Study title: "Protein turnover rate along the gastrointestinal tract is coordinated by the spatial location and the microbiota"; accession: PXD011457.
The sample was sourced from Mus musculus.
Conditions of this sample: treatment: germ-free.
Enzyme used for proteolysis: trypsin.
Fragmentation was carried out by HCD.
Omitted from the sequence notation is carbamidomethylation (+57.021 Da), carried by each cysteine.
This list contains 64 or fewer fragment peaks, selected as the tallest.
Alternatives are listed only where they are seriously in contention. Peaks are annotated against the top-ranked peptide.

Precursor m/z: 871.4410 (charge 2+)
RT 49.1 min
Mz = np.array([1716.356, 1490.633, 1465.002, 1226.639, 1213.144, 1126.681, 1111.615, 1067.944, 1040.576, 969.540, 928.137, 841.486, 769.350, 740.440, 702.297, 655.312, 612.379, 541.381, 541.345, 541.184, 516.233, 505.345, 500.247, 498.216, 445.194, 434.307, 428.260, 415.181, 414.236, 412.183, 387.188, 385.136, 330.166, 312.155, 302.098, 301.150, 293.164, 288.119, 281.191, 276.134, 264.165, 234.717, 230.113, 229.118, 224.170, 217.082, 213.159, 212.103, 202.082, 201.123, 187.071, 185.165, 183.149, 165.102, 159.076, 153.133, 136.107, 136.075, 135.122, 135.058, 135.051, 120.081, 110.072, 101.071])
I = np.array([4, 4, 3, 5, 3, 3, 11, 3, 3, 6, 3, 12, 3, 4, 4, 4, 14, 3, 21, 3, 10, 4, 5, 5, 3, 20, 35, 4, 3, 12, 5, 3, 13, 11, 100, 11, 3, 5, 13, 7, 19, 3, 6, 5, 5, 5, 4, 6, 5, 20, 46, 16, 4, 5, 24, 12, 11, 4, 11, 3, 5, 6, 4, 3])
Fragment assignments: 153.133 [y1] | 281.191 [y2] | 428.260 [y3] | 541.345 [y4] | 612.379 [y5] | 740.440 [y6] | 841.486 [y7] | 969.540 [y8] | 1040.576 [y9] | 1111.615 [y10] | 1226.639 [y11] | 187.071 [b2] | 302.098 [b3] | 415.181 [b4] | 516.233 [b5] | 702.297 [b7] | 135.122 [y1-H2O] | 136.107 [y1-NH3] | 264.165 [y2-NH3] | 498.216 [b5-H2O] | 159.076 [a2] | 387.188 [a4] | 201.123 [int DL-CO] | 212.103 [int QT-H2O] | 217.082 [int TD] | 229.118 [int DL] | 230.113 [int QT] | 276.134 [int FQ] | 288.119 [int TDA] | 301.150 [int AQT] | 312.155 [int DLT-H2O] | 330.166 [int DLT] | 414.236 [int TQAL] | 445.194 [int DLTD] | 101.071 [immonium Q] | 120.081 [immonium F]
Peptide call: DADLTDAAQTQALFQK[Label:13C(6)] (confidence 0.99)
Chemical formula: C68[13C]6H118N20O28; Calculated mass: 1740.8626 Da; Explained intensity: 77%; Backbone bonds with an ion: 14 of 15; Observed mass: 1740.867 Da